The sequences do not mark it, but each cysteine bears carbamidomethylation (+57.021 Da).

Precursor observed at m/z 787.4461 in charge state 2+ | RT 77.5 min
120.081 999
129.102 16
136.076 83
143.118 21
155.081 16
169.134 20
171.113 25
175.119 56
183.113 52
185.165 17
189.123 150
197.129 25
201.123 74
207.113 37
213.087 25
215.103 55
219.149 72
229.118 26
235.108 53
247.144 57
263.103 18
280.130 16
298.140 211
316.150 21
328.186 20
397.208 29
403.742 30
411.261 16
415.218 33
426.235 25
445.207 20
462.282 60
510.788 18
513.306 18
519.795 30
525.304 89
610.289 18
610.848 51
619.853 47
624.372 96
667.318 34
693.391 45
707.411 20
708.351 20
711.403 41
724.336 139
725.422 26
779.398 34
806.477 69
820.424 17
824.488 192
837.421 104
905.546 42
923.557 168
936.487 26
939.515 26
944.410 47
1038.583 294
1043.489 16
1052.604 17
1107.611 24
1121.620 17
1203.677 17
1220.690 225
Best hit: VPTINVSLVDLSFVA
Estimated confidence: 0.98
Mods: none | Elemental formula: C73H120N16O22 | Theoretical neutral mass: 1572.8763 Da | Explained intensity: 73% | Bond coverage: 9 of 14 | Order not fixed by the main ion series: V1-P2, T3-I4, L11-F13, V14-A15
Peak annotations: {"189.123": "y2", "197.129": "b2", "411.261": "b4", "525.304": "b5", "624.372": "b6", "711.403": "b7", "824.488": "b8", "923.557": "b9", "1038.583": "b10", "171.113": "y2-H2O", "693.391": "b7-H2O", "806.477": "b8-H2O", "905.546": "b9-H2O", "1220.690": "b12-H2O", "169.134": "a2", "183.113": "SL-H2O internal", "201.123": "SL internal", "207.113": "SF-CO internal", "215.103": "VD internal", "219.149": "FV-CO internal", "229.118": "DL internal", "235.108": "SF internal", "247.144": "FV internal", "298.140": "DLS-H2O internal", "316.150": "DLS internal", "328.186": "LVD internal", "415.218": "SLVD internal", "426.235": "PTIN internal", "120.081": "imm. F"}

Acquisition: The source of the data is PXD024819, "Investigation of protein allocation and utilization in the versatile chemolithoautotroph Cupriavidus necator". Biological source: Cupriavidus necator H16. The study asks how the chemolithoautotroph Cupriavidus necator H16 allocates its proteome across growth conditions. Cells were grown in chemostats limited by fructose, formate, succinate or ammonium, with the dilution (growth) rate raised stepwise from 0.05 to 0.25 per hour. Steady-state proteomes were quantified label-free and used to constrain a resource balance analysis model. Experimental condition: strain: H16 (DSM 428); genome: GCA_000009285.2; material: whole cells; setting: chemostat steady state; medium: minimal medium, ammonium limitation (fructose carbon source); dilution rate: 0.20 per hour. Enzymatic digestion was performed using trypsin. The fragmentation method was HCD, and the measurements were made on Q Exactive HF.